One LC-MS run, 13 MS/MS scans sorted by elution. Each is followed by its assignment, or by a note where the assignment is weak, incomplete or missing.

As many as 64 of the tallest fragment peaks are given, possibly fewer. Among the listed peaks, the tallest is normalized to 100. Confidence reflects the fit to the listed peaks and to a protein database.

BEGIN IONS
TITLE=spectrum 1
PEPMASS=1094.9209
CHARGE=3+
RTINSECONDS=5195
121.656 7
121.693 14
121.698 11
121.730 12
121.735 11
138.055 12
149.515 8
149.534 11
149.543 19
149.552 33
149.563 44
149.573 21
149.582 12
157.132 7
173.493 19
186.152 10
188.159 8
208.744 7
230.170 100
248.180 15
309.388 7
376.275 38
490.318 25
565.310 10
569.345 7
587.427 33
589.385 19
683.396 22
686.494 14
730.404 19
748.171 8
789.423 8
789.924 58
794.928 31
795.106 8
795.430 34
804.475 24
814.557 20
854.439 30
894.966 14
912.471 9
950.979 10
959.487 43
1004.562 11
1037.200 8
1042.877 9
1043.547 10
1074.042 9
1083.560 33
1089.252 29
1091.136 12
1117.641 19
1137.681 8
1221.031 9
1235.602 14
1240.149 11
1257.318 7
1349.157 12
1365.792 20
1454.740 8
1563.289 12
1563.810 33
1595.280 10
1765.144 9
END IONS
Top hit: (tmt)-K(tmt)VQH(cam)ELDEAEERADIAESQVNK(tmt)
ID confidence: 70%
Annotation:
376.275  y1
490.318  y2
589.385  y3
804.475  y5
1004.562  y7
1117.641  y8
730.404  y11++
794.928  y12++
894.966  y14++
959.487  y15++
587.427  b1
686.494  b2
814.557  b3
1137.681  b5
569.345  b5++
1365.792  b7
683.396  b7++
912.471  b11++
1083.560  b14++
1240.149  b17++
950.979  y15-NH3++
1089.252  prec-NH3+++
230.170  cleaved tag
795.430  y12++ isotope

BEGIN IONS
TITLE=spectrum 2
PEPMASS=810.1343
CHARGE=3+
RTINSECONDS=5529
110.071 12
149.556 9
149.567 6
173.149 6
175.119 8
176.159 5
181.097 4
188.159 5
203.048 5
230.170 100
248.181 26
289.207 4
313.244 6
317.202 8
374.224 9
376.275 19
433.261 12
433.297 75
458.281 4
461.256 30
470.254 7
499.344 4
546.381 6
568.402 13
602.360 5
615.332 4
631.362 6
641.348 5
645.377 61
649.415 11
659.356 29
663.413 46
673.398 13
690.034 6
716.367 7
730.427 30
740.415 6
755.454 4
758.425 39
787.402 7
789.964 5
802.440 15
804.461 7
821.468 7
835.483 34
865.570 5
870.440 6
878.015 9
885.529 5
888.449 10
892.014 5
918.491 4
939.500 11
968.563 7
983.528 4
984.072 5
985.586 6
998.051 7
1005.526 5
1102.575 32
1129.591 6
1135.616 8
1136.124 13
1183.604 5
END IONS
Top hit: (tmt)-SGSPTVPIK(tmt)PSC(cam)IPN(deam)GK(tmt) picked at isotope +1
ID confidence: 90%
Bond coverage: 12 of 16
Annotation:
376.275  y1
433.297  y2
645.377  y4
918.491  y6
1005.526  y7
1102.575  y8
730.427  y9++
984.072  y14++
317.202  b1
374.224  b2
461.256  b3
659.356  b5
758.425  b6
968.563  b8
663.413  b9++
755.454  b11++
892.014  b13++
998.051  b15++
641.348  b5-H2O
740.415  b6-H2O
289.207  a1
433.261  a3
631.362  a5
568.402  int(PIK(tmt))
865.570  int(PTVPIK(tmt))
230.170  cleaved tag

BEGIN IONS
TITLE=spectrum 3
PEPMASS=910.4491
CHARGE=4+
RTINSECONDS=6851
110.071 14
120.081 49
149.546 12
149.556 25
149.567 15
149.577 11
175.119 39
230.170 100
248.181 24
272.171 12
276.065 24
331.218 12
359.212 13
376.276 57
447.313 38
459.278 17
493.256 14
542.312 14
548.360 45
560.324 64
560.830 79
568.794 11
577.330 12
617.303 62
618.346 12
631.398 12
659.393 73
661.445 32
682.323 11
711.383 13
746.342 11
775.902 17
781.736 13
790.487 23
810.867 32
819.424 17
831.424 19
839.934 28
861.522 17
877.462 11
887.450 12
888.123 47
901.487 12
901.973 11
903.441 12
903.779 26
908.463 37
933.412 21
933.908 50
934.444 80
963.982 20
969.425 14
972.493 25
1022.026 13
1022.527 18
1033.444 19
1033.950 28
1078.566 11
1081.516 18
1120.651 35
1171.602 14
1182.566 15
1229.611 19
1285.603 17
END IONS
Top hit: (tmt)-TQTVC(cam)DFTN(deam)GELVQHQEWDGK(tmt)ESTITR
ID confidence: 85%
Bond coverage: 20 of 26
Annotation:
175.119  y1
577.330  y5
1120.651  y8
560.830  y8++
618.346  y9++
711.383  y10++
775.902  y11++
839.934  y12++
908.463  y13++
972.493  y14++
1022.026  y15++
1078.566  y16++
1171.602  y18++
331.218  b1
459.278  b2
560.324  b3
659.393  b4
819.424  b5
934.444  b6
1081.516  b7
1182.566  b8
831.424  y12-NH3++
963.982  y14-NH3++
542.312  b3-H2O
631.398  a4
276.065  int(C(cam)D)
110.071  H immonium
120.081  F immonium
230.170  cleaved tag
1022.527  y15++ isotope

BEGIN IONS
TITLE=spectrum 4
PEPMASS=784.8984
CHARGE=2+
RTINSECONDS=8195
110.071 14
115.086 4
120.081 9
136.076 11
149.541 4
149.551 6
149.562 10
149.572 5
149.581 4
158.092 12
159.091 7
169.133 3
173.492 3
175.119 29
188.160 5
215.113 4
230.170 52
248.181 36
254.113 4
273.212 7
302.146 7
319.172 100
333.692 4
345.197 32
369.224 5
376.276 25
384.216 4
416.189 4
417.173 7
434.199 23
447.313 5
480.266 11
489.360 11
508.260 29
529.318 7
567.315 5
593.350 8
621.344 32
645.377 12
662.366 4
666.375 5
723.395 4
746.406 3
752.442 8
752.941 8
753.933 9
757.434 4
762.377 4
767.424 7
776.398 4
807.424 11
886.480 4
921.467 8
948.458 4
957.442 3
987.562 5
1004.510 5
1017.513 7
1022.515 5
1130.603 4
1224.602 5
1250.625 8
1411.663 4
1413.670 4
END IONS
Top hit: (tmt)-DYIWNTLN(deam)SGR
ID confidence: 99%
Bond coverage: 9 of 10 | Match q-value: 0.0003
Annotation:
175.119  y1
319.172  y3
434.199  y4
762.377  y7
948.458  y8
1224.602  y10
345.197  b1
508.260  b2
621.344  b3
807.424  b4
921.467  b5
1022.515  b6
1250.625  b8
158.092  y1-NH3
215.113  y2-NH3
302.146  y3-NH3
416.189  y4-H2O
417.173  y4-NH3
1004.510  b6-H2O
480.266  a2
593.350  a3
136.076  Y immonium
159.091  W immonium
230.170  cleaved tag

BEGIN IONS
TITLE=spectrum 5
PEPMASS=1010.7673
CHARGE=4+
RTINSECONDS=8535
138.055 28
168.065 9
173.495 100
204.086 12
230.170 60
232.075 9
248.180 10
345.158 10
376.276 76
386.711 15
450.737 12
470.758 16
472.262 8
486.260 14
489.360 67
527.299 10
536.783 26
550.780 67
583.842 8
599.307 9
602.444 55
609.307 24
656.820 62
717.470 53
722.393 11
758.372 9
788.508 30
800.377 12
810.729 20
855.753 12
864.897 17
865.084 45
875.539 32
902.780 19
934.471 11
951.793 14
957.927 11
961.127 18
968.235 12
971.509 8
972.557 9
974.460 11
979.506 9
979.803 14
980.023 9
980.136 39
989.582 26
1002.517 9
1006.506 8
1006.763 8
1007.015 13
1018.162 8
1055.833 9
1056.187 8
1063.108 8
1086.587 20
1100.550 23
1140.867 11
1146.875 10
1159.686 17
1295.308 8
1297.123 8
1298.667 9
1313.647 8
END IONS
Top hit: no peptide assigned

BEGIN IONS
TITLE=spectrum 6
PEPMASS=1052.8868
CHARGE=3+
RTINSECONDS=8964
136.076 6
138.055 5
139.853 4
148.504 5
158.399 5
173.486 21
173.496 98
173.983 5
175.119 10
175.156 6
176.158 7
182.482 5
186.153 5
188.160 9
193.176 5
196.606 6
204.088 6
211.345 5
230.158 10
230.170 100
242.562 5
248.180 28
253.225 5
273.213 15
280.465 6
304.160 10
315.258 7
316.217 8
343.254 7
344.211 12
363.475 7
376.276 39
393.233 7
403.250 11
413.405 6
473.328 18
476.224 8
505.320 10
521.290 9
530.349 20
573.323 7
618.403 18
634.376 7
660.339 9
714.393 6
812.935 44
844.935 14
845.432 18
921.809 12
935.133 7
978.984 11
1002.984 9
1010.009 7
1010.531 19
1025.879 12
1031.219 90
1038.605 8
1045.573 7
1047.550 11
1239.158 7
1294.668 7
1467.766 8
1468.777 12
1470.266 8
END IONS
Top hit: (tmt)-NSM(ox)TVVWSRPVADGGSEVSGYILEK(tmt) picked at isotope +1
ID confidence: 60%
Next best: (tmt)-NSMTVVWSRP(ox)VADGGSEVSGYILEK(tmt) picked at isotope +1 (prob. 25%)
The fragments leave the site open.
Annotation for the leading candidate:
376.276  y1
505.320  y2
618.403  y3
1038.605  y7
1467.766  y12
1239.158  y21++
344.211  b1
844.935  b13++
1010.009  b17++
714.393  b5-CH4SO
316.217  a1
403.250  a2
1031.219  prec-CH4SO+++
136.076  Y immonium
230.170  cleaved tag
845.432  b13++ isotope
1468.777  y12 isotope

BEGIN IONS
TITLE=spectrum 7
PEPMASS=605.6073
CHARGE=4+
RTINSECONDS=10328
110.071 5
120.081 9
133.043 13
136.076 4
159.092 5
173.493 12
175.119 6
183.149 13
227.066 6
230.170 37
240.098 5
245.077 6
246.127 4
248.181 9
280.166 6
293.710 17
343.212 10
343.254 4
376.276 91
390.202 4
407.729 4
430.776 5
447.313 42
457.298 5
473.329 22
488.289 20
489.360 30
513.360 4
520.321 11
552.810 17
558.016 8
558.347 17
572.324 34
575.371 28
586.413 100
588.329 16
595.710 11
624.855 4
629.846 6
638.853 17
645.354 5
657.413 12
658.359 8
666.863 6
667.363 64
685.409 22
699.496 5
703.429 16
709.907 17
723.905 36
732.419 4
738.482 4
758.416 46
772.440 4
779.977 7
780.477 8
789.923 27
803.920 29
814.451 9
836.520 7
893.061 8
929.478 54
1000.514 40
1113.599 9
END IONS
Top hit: (tmt)-C(cam)IK(tmt)DEATGLC(cam)LLPLK(tmt) picked at isotope +1
ID confidence: 99%
Bond coverage: 13 of 14 | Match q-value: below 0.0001
Annotation:
376.276  y1
489.360  y2
586.413  y3
293.710  y3++
699.496  y4
390.202  b1
430.776  b3++
488.289  b4++
552.810  b5++
588.329  b6++
638.853  b7++
667.363  b8++
723.905  b9++
803.920  b10++
629.846  b7-H2O++
658.359  b8-H2O++
227.066  int(DE-H2O)
245.077  int(DE)
133.043  C(cam) immonium
230.170  cleaved tag

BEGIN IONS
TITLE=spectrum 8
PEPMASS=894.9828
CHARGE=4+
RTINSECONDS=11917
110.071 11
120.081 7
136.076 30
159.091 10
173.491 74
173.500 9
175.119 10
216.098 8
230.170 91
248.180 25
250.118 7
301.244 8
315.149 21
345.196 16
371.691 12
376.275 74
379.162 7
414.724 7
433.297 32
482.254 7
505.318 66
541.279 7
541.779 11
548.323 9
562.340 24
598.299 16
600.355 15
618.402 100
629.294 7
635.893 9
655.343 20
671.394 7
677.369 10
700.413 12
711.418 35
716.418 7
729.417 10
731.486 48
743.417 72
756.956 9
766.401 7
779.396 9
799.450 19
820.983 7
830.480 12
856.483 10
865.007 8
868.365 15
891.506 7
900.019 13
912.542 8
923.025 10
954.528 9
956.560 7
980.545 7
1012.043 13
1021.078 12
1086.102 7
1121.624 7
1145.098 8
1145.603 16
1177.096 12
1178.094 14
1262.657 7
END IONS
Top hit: (tmt)-DHM(ox)IISWK(tmt)PPLDDGGSEITNYIIEK(tmt) picked at isotope +2
ID confidence: 98%
Bond coverage: 12 of 24 | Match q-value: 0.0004
Annotation:
376.275  y1
505.318  y2
618.402  y3
731.486  y4
345.196  b1
482.254  b2
629.294  b3
315.149  b3++
371.691  b4++
743.417  b8++
954.528  b12++
1012.043  b13++
1177.096  b17++
216.098  int(TN)
379.162  int(TNY)
110.071  H immonium
136.076  Y immonium
159.091  W immonium
230.170  cleaved tag

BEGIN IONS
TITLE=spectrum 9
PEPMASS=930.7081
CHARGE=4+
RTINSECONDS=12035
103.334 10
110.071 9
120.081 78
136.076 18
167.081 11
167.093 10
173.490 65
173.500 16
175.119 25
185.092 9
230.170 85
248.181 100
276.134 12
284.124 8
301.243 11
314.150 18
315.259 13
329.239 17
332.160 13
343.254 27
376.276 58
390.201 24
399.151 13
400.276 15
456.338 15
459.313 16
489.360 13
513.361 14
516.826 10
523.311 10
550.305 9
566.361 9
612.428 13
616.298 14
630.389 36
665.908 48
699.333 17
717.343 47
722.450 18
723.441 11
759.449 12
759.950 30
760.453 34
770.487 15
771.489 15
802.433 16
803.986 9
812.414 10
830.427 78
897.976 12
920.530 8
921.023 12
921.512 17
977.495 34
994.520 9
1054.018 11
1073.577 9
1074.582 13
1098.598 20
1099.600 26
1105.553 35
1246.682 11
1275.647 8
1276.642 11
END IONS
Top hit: (tmt)-C(cam)PETLFQPSFIGMESAGIH(cam)ETTYNSIM(ox)K(tmt)
ID confidence: 25%
Annotation:
376.276  y1
523.311  y2
390.201  b1
616.298  b3
717.343  b4
830.427  b5
977.495  b6
1105.553  b7
459.313  y2-CH4SO
699.333  b4-H2O
812.414  b5-H2O
802.433  a5
314.150  int(PSF-H2O)
332.160  int(PSF)
110.071  H immonium
120.081  F immonium
136.076  Y immonium
230.170  cleaved tag

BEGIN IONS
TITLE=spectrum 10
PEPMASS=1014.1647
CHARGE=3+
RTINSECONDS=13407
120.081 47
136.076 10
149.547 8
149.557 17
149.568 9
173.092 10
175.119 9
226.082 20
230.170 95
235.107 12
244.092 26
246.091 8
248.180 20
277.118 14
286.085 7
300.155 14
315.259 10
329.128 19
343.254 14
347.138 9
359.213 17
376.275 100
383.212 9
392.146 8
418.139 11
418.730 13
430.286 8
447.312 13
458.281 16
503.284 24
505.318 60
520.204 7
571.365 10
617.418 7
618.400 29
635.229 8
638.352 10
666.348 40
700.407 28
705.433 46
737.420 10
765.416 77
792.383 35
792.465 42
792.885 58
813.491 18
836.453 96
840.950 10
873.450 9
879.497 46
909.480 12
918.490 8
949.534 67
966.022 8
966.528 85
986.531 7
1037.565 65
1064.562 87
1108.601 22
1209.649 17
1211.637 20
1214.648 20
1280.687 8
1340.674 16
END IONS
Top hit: (tmt)-LC(cam)YVALDFENEMSM(ox)AAASSSVE(me)K(tmt)
ID confidence: 25%
Next best: (tmt)-LC(cam)YVALDFENEM(ox)SMAAASSSVE(me)K(tmt) (prob. 15%)
The fragments leave the site open.
Annotation for the leading candidate:
376.275  y1
618.400  y3
705.433  y4
792.465  y5
879.497  y6
792.383  y20+++
343.254  b1
503.284  b2
666.348  b3
765.416  b4
836.453  b5
949.534  b6
1064.562  b7
1211.637  b8
1340.674  b9
315.259  a1
638.352  a3
737.420  a4
226.082  int(EN-H2O)
244.092  int(EN)
277.118  int(FE)
300.155  int(ALD)
392.146  int(DFE)
520.204  int(FENE)
120.081  F immonium
136.076  Y immonium
230.170  cleaved tag

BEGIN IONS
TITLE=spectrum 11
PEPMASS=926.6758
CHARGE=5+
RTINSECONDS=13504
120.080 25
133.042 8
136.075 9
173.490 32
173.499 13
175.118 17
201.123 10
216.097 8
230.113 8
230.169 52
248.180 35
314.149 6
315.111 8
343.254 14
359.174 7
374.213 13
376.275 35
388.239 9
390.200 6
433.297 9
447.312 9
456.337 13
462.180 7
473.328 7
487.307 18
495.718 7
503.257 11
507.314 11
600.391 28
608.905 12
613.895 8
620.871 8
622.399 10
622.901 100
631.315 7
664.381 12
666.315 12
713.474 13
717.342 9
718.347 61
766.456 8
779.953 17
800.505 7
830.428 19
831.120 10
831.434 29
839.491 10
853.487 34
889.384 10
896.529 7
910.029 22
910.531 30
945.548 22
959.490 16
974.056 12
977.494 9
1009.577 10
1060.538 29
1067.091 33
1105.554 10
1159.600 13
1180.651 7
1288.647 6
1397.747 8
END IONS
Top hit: (tmt)-SAVLISSK(tmt)PGC(cam)FIAGADINMLSAC(cam)TTSQEVTQISQEAQR picked at isotope +2
ID confidence: 90%
Bond coverage: 24 of 38 | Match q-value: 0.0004
Annotation:
175.118  y1
374.213  y3
503.257  y4
631.315  y5
718.347  y6
831.434  y7
959.490  y8
1060.538  y9
1159.600  y10
1288.647  y11
388.239  b2
487.307  b3
600.391  b4
713.474  b5
800.505  b6
622.901  b8++
779.953  b11++
853.487  b12++
910.029  b13++
945.548  b14++
974.056  b15++
1009.577  b16++
1067.091  b17++
1180.651  b19++
613.895  b8-H2O++
201.123  int(IS)
216.097  int(SQ)
230.113  int(TQ)
315.111  int(PGC(cam))
359.174  int(INM)
462.180  int(PGC(cam)F)
120.080  F immonium
133.042  C(cam) immonium
230.169  cleaved tag
910.531  b13++ isotope

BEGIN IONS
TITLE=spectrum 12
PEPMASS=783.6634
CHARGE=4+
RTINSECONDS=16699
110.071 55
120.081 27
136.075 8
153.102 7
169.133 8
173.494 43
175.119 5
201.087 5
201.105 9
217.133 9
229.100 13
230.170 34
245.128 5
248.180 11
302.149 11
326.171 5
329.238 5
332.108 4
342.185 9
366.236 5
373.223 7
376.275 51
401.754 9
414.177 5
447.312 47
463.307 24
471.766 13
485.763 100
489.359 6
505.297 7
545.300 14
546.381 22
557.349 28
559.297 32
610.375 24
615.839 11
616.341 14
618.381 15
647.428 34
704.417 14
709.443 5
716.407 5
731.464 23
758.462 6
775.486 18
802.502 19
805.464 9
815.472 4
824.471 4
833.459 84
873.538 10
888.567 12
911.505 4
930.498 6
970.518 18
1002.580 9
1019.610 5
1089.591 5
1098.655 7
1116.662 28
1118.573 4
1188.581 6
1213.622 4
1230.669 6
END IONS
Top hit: (tmt)-QFLLAAEATDDIPFGVTSNSDVFSK(tmt) picked at isotope +1
ID confidence: 99%
Bond coverage: 13 of 24 | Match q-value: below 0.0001
Annotation:
376.275  y1
463.307  y2
610.375  y3
709.443  y4
824.471  y5
911.505  y6
1213.622  y9
505.297  b2
618.381  b3
731.464  b4
802.502  b5
873.538  b6
1002.580  b7
302.149  int(PFG)
326.171  int(DIP)
332.108  int(TDD)
120.081  F immonium
230.170  cleaved tag

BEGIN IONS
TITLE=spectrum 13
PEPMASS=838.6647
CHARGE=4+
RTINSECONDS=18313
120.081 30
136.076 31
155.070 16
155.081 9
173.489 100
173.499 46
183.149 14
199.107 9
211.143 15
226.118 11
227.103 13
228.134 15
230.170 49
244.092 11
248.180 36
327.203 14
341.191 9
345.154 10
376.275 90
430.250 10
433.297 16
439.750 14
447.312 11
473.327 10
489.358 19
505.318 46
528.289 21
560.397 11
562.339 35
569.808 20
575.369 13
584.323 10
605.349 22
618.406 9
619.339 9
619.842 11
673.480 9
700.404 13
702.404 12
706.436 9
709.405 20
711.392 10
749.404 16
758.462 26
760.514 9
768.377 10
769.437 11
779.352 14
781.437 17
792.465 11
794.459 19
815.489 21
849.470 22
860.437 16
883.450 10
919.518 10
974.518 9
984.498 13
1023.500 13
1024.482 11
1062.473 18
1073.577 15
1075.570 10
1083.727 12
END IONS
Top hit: (tmt)-EK(succ)LC(cam)YVALDFENEMATAASSSSLEK(tmt)
ID confidence: 40%
Annotation:
376.275  y1
505.318  y2
618.406  y3
792.465  y5
700.404  b3
860.437  b4
1023.500  b5
120.081  F immonium
136.076  Y immonium
230.170  cleaved tag

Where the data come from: The biological material was derived from Sus scrofa domesticus. Experimental condition: strain: Large White; material: myocardial tissue. Cleaved with trypsin. Fragmentation was carried out by HCD, with Orbitrap Fusion as the instrument.